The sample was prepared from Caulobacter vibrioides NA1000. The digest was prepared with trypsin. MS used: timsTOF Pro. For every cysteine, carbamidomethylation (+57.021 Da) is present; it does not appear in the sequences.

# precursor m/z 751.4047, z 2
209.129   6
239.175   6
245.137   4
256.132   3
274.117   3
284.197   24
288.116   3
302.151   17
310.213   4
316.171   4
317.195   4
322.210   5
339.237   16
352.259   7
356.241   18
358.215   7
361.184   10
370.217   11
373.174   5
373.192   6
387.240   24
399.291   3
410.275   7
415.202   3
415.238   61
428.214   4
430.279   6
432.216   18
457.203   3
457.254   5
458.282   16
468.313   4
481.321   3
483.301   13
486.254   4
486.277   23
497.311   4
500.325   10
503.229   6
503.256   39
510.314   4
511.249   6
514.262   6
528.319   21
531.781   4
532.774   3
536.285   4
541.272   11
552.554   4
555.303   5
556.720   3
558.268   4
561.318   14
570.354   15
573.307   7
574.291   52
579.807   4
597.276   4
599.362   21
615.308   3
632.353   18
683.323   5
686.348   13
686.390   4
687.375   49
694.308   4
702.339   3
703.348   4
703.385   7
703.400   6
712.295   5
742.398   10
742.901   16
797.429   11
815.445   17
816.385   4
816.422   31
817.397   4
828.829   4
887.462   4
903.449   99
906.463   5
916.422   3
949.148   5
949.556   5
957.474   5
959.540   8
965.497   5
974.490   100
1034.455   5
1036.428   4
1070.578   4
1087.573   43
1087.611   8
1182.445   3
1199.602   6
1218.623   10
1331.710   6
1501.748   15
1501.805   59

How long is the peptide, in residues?
Residues: 15.

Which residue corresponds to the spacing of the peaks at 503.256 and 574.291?
That is a gap of 71.035, so it matches alanine (A) (residue mass 71.037).

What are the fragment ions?
361.184 -> y3; 432.216 -> y4; 503.256 -> y5; 574.291 -> y6; 687.375 -> y7; 816.422 -> y8; 903.449 -> y9; 974.490 -> y10; 1087.573 -> y11; 1218.623 -> y12; 1331.710 -> y13; 284.197 -> b3; 415.238 -> b4; 528.319 -> b5; 599.362 -> b6; 686.390 -> b7; 815.445 -> b8; 1070.578 -> b11; 415.202 -> y4-NH3; 957.474 -> y10-NH3; 686.348 -> y14-NH3²⁺; 510.314 -> b5-H2O; 797.429 -> b8-H2O; 387.240 -> a4; 500.325 -> a5; 742.398 -> parent-H2O²⁺; 742.901 -> parent-NH3²⁺; 1501.805 -> parent; 288.116 -> internal ASE; 302.151 -> internal GLM; 316.171 -> internal MLA; 358.215 -> internal LML

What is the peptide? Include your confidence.
IGLMLASELAAAGER (0.99)